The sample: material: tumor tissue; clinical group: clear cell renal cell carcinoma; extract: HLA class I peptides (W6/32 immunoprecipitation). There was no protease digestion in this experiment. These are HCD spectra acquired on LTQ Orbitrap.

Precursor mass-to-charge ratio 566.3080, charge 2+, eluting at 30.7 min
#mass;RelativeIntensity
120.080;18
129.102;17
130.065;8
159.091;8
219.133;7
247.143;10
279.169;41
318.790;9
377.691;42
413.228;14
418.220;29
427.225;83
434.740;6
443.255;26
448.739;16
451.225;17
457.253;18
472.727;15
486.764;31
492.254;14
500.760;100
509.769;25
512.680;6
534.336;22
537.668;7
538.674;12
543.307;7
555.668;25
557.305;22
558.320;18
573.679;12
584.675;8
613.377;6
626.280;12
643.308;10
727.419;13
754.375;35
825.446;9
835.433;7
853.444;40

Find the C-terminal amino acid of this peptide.
Leucine or isoleucine, written L/I.

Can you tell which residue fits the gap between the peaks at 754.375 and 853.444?
That is a gap of 99.069, so it matches valine (V) (residue mass 99.068).

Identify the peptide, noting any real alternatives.
HRNSMKVFL 98%

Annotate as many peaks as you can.
y(2)+ at 279.17, b(5)+ at 626.28, b(6)+ at 754.38, b(6)++ at 377.69, b(7)+ at 853.44, b(7)++ at 427.23, b(8)++ at 500.76, b(7)-H2O+ at 835.43, b(7)-H2O++ at 418.22, a(7)+ at 825.45, precursor-H2O++ at 557.31, int. VF at 247.14, Imm-F at 120.08

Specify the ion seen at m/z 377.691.
m/z 377.691, ion b(6)++, the first 6 residues (HRNSMK), charge 2+.

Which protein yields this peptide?
Semaphorin-4B (SEMA4B, Q9NPR2), residues 740 to 748.